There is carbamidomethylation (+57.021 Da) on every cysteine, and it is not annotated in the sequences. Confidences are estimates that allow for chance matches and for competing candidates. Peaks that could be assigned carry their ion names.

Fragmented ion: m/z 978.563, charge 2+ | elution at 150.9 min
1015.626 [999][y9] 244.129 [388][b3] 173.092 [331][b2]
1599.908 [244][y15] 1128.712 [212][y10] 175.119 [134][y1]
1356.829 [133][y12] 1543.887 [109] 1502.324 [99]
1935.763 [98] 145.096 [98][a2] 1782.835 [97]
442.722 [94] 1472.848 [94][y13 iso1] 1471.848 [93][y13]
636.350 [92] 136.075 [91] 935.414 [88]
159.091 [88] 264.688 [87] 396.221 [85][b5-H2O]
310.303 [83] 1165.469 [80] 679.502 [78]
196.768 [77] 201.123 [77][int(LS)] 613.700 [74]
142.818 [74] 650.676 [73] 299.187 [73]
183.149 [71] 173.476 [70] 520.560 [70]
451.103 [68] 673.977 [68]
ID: TAAIGADDLLPILSFVALR 90%
Formula: C90H150N22O26
Monoisotopic mass: 1955.1092 Da
Measured neutral mass: 1955.111 Da
Residues the ladder does not order: T1-A2, G5-A6, D8-L9, P11-L18

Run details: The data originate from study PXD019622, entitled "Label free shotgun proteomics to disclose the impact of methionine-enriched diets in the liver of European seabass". Material from Dicentrarchus labrax was analysed. Experimental condition: material: liver; time: 85 days of feeding. Digestion enzyme: trypsin. Source instrument: Q Exactive.